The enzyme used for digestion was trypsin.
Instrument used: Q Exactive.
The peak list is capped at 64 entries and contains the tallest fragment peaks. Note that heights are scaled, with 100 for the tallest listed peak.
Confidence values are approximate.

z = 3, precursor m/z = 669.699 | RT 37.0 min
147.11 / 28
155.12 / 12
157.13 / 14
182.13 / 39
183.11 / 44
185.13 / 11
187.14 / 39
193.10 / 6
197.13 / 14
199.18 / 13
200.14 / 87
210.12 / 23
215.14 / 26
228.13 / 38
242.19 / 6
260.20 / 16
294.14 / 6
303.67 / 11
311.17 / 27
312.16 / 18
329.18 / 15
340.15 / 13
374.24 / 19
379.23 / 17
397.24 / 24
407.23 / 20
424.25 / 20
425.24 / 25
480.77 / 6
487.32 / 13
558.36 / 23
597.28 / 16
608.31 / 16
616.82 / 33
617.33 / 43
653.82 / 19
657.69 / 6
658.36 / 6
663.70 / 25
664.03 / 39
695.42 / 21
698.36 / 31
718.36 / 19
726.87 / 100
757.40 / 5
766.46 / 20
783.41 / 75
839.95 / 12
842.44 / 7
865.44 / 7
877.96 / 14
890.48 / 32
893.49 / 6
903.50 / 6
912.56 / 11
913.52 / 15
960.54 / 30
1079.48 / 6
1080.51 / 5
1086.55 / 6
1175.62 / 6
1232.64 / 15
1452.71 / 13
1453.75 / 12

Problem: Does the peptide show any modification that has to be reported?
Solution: No, none.

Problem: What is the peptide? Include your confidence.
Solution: QVTIIGYGSQGHAHALNLK (high)

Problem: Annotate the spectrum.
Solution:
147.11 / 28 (y(1))
155.12 / 12 (?)
157.13 / 14 (internal-AL-CO)
182.13 / 39 (?)
183.11 / 44 (?)
185.13 / 11 (internal-AL)
187.14 / 39 (internal-TI-CO)
193.10 / 6 (?)
197.13 / 14 (internal-TI-H2O)
199.18 / 13 (?)
200.14 / 87 (a(2))
210.12 / 23 (b(2)-H2O)
215.14 / 26 (internal-TI)
228.13 / 38 (b(2))
242.19 / 6 (y(2)-H2O)
260.20 / 16 (y(2))
294.14 / 6 (?)
303.67 / 11 (?)
311.17 / 27 (b(3)-H2O)
312.16 / 18 (b(3)-NH3)
329.18 / 15 (b(3))
340.15 / 13 (?)
374.24 / 19 (y(3))
379.23 / 17 (?)
397.24 / 24 (?)
407.23 / 20 (?)
424.25 / 20 (b(4)-H2O)
425.24 / 25 (b(4)-NH3)
480.77 / 6 (y(9) 2+)
487.32 / 13 (y(4))
558.36 / 23 (y(5))
597.28 / 16 (?)
608.31 / 16 (y(12)-NH3 2+)
616.82 / 33 (y(12) 2+)
617.33 / 43 (y(12) 2+ isotope)
653.82 / 19 (?)
657.69 / 6 (?)
658.36 / 6 (?)
663.70 / 25 (p-H2O 3+)
664.03 / 39 (p-NH3 3+)
695.42 / 21 (y(6))
698.36 / 31 (y(13) 2+)
718.36 / 19 (y(14)-NH3 2+)
726.87 / 100 (y(14) 2+)
757.40 / 5 (?)
766.46 / 20 (y(7))
783.41 / 75 (y(15) 2+)
839.95 / 12 (y(16) 2+)
842.44 / 7 (?)
865.44 / 7 (b(17)-H2O 2+)
877.96 / 14 (?)
890.48 / 32 (y(17) 2+)
893.49 / 6 (?)
903.50 / 6 (?)
912.56 / 11 (?)
913.52 / 15 (?)
960.54 / 30 (y(9))
1079.48 / 6 (?)
1080.51 / 5 (?)
1086.55 / 6 (b(11)-H2O)
1175.62 / 6 (y(11))
1232.64 / 15 (y(12))
1452.71 / 13 (?)
1453.75 / 12 (?)